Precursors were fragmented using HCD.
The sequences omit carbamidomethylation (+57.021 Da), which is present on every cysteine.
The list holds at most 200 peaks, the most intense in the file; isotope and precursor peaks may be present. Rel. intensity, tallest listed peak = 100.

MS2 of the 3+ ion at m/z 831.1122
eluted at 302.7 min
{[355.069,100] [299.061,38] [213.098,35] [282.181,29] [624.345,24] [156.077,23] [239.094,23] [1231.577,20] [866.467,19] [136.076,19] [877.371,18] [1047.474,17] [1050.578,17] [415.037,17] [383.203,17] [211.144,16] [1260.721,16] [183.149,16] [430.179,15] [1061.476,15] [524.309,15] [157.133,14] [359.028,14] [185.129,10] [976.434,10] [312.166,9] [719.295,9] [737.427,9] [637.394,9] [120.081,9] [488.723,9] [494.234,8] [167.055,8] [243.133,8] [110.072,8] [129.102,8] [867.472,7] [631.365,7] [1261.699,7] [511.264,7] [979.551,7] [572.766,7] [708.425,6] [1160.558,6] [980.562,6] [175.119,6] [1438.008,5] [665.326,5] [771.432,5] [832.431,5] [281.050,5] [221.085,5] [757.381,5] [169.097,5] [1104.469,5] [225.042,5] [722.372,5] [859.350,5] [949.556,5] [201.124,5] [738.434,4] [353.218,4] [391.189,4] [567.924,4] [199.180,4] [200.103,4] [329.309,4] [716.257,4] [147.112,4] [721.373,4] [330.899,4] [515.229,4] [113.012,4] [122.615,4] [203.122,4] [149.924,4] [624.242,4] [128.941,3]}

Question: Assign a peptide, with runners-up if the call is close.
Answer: {"LAPGSGSFADSAVAPLALEILQAVGH": 0.99}

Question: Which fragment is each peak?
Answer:
110.072 imm. H
120.081 imm. F
156.077 y1
157.133 a2
185.129 b2
213.098 y2
282.181 b3
312.166 y3
353.218 internal APLA
383.203 y4
494.234 y5-NH3
511.264 y5
524.309 internal PLALE
624.345 y6
637.394 internal PLALEI
737.427 y7
738.434 y7 isotope
866.467 y8
867.472 y8 isotope
979.551 y9
980.562 y9 isotope
1050.578 y10
1061.476 b12
1160.558 b13
1231.577 b14
1260.721 y12